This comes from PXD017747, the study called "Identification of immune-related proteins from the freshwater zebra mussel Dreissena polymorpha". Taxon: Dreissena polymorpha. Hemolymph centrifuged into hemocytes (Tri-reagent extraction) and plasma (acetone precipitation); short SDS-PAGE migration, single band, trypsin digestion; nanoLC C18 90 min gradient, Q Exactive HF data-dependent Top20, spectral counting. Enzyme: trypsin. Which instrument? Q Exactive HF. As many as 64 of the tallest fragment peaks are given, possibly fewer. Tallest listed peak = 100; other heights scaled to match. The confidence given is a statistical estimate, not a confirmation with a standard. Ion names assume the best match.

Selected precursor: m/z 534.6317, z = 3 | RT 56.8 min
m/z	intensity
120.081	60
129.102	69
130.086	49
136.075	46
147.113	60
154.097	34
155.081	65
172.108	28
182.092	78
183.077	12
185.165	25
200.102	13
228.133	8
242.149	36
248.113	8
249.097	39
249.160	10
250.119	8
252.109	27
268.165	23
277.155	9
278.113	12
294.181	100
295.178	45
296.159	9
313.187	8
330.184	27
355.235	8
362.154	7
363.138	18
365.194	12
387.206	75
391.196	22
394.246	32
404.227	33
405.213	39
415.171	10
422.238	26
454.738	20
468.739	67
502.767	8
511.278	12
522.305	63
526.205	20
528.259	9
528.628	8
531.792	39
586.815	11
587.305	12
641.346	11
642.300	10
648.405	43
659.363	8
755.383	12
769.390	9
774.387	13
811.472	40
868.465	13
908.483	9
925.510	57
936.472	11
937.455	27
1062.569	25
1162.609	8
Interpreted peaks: 147.113 = y1 +K, 294.181 = y2 +F, 422.238 = y3 +Q, 268.165 = y4^2 +L, 648.405 = y5 +I, 811.472 = y6 +Y, 925.510 = y7 +N, 1062.569 = y8 +H, 531.792 = y8^2, 200.102 = b2 +QA, 313.187 = b3 +I, 129.102 = y1-H2O, 130.086 = y1-NH3, 277.155 = y2-NH3, 404.227 = y3-H2O, 405.213 = y3-NH3, 908.483 = y7-NH3, 587.305 = y9-NH3^2, 182.092 = b2-H2O, 183.077 = b2-NH3, 295.178 = b3-H2O, 296.159 = b3-NH3, 394.246 = b4-H2O, 522.305 = b5-H2O, 659.363 = b6-H2O, 330.184 = b6-H2O^2, 774.387 = b7-NH3, 387.206 = b7-H2O^2, 936.472 = b8-H2O, 937.455 = b8-NH3, 468.739 = b8-H2O^2, 172.108 = a2, 528.628 = parent-H2O^3, 228.133 = VQ internal, 242.149 = LQ internal, 250.119 = NY-CO internal, 252.109 = HN internal, 278.113 = NY internal, 355.235 = ILQ internal, 365.194 = VQH internal, 391.196 = NYI internal, 415.171 = HNY internal, 528.259 = HNYI internal, 120.081 = imm F, 136.075 = imm Y
Peptide call: QAIVQHNYILQFK
Chance of being right: 99%
PTMs: none | Precursor error: +0.4 ppm | Explained intensity: 81% | Bond coverage: 10 of 12 | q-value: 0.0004 | Precursor neutral mass: 1600.873 Da | Order not shown by the fragments: Q1-A2, V4-Q5